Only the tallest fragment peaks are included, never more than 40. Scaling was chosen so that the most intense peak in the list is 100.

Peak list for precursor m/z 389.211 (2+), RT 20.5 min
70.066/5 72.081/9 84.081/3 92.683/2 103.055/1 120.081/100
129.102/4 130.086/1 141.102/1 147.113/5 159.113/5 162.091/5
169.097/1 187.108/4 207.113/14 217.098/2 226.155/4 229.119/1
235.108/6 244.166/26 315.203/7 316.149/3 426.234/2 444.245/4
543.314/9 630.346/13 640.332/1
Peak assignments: 147.113 is y1; 244.166 is y2; 315.203 is y3; 444.245 is y4; 543.314 is y5; 630.346 is y6; 235.108 is b2; 129.102 is y1-H2O; 130.086 is y1-NH3; 226.155 is y2-H2O; 426.234 is y4-H2O; 217.098 is b2-H2O; 207.113 is a2; 141.102 is int. AP-CO; 159.113 is int. SV-CO; 169.097 is int. AP; 187.108 is int. SV; 229.119 is int. VE; 316.149 is int. SVE; 70.066 is immonium P; 72.081 is immonium V; 84.081 is immonium K-NH3; 120.081 is immonium F
What it could be:
#1 FSVEAPK | 0.99
Matched intensity: 96%; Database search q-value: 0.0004; Order not shown by the fragments: none

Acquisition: The sample: method: data-dependent acquisition. Peptides were produced with trypsin as the protease. MS/MS fragmentation: HCD.